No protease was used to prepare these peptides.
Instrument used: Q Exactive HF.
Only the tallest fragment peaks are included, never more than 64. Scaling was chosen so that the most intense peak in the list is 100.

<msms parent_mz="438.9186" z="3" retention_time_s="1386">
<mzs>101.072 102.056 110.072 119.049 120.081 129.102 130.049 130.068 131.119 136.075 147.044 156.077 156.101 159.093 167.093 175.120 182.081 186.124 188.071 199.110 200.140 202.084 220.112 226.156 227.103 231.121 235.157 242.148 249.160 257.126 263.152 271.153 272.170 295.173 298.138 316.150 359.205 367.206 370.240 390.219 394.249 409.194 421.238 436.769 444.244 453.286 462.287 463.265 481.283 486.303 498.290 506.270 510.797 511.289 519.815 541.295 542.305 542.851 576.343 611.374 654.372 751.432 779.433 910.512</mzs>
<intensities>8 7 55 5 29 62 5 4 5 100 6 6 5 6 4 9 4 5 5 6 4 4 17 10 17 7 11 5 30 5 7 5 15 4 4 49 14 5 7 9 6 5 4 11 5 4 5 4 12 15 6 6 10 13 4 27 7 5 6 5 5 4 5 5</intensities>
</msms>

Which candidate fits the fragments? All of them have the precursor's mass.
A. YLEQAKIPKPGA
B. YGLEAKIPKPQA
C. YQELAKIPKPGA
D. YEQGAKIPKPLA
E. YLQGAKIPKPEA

YLQGAKIPKPEA, listed as E. b and y ions with a match: 3 for A, 1 for B, 2 for C, 2 for D and 7 for E.

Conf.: confident, 99%
Labelled peaks: 101.072 is imm. Q | 102.056 is imm. E | 136.075 is imm. Y | 249.160 is a2 | 257.126 is int QGA | 271.153 is y5^2 | 298.138 is y3-18 | 316.150 is y3 | 370.240 is int GAKI | 444.244 is y4 | 510.797 is y10-18^2 | 511.289 is y10-17^2 | 541.295 is y5 | 542.305 is y5 iso1 | 576.343 is y11^2 | 654.372 is y6 | 910.512 is y9